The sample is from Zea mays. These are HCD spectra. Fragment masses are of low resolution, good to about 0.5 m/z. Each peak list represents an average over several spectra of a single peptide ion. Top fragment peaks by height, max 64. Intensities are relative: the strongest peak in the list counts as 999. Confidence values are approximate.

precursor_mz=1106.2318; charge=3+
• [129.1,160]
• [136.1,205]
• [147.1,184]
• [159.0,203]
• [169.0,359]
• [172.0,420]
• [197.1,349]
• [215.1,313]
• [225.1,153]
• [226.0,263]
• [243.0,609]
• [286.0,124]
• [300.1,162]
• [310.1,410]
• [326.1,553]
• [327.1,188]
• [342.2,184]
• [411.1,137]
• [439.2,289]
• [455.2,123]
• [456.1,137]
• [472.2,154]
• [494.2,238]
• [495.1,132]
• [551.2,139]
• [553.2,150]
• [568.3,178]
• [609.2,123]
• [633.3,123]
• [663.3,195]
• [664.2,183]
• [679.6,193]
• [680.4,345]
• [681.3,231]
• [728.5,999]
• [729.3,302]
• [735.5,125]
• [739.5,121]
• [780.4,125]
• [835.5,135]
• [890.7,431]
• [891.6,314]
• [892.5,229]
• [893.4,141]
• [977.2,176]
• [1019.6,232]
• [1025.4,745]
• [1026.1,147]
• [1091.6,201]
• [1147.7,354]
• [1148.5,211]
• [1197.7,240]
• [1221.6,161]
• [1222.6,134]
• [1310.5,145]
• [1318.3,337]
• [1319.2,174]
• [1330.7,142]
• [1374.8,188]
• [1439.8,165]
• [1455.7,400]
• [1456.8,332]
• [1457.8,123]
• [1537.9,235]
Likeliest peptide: NGAPVEINQVLNN(+0.98)GLLVDPHDQNAIADALYK (prob. 0.80) or NGAPVEINQVLN(+0.98)NGLLVDPHDQNAIADALYK (prob. 0.10)
Ions assigned for the leading candidate:
- 129.1: y1-H2O
- 136.1: Y immonium
- 147.1: y1
- 172.0: b2
- 215.1: a3
- 225.1: b3-H2O
- 226.0: b3-NH3
- 243.0: b3
- 310.1: y2
- 439.2: b5
- 494.2: y4
- 551.2: b6-NH3 or y15-H2O^3+
- 568.3: b6
- 609.2: y5
- 663.3: b7-H2O or y6-NH3
- 680.4: y6
- 728.5: y13^2+ or y20^3+
- 835.5: y15^2+
- 977.2: y18^2+
- 1025.4: y28^3+ or y19-H2O^2+
- 1091.6: y20^2+
- 1197.7: y22^2+
- 1221.6: y11
- 1222.6: y11 M+1
- 1439.8: y26^2+
- 1455.7: y13
- 1456.8: y13 M+1
- 1537.9: y28^2+